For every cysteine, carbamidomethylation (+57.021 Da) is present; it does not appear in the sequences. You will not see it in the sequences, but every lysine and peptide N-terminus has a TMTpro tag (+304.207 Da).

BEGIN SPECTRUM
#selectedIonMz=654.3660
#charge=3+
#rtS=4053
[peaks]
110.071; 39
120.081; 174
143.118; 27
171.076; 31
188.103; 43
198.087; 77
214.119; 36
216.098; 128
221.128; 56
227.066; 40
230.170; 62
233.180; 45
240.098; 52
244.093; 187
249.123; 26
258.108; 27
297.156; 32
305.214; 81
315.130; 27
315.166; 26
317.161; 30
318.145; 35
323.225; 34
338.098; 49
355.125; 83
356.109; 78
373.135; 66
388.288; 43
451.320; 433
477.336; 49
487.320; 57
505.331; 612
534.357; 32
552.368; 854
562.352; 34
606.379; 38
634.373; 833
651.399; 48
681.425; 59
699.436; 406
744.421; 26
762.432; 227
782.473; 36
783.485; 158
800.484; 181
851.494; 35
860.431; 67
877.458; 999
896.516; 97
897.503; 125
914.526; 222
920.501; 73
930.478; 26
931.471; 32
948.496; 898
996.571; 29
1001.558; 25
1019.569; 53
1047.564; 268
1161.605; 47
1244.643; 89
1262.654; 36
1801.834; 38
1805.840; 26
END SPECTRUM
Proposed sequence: SIEQDAVNTFTK
Estimated confidence: confident
Modifications: only the fixed ones
Formula: C74[13C]14H143N17[15N]4O28
Precursor error: -0.0 ppm
Explained intensity: 90%
Observed mass: 1960.076 Da
What each peak is:
imm(F)	120.081
internal NT-CO	188.103
internal NT-H2O	198.087
internal VN	214.119
internal NT	216.098
internal TF-CO	221.128
internal EQ-H2O	240.098
internal QD	244.093
internal TF	249.123
internal EQ	258.108
internal VNT-H2O	297.156
cleaved tag	305.214
internal QDA	315.130
internal VNT	315.166
internal EQD-H2O	355.125
internal EQD	373.135
y1	451.320
a2	477.336
b2-H2O	487.320
b2	505.331
y2-H2O	534.357
y2	552.368
a3	606.379
b3	634.373
y3-H2O	681.425
y3	699.436
b4-H2O	744.421
b4	762.432
y4-H2O	782.473
y4	800.484
b5-NH3	860.431
b5	877.458
y5-H2O	896.516
y5-NH3	897.503
y5	914.526
a6	920.501
b6-H2O	930.478
b6-NH3	931.471
b6	948.496
y6-NH3	996.571
a7	1019.569
b7	1047.564
b8	1161.605
b9-H2O	1244.643
b9	1262.654

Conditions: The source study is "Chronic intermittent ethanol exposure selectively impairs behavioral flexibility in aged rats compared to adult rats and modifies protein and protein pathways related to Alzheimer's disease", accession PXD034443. Source organism: Rattus norvegicus. The sample: material: hippocampus; time: aged (70 weeks old at start); tmt mix: ethanol gavage and water gavage rats; fraction: 24. Cleaved with trypsin. Instrument | Q Exactive HF.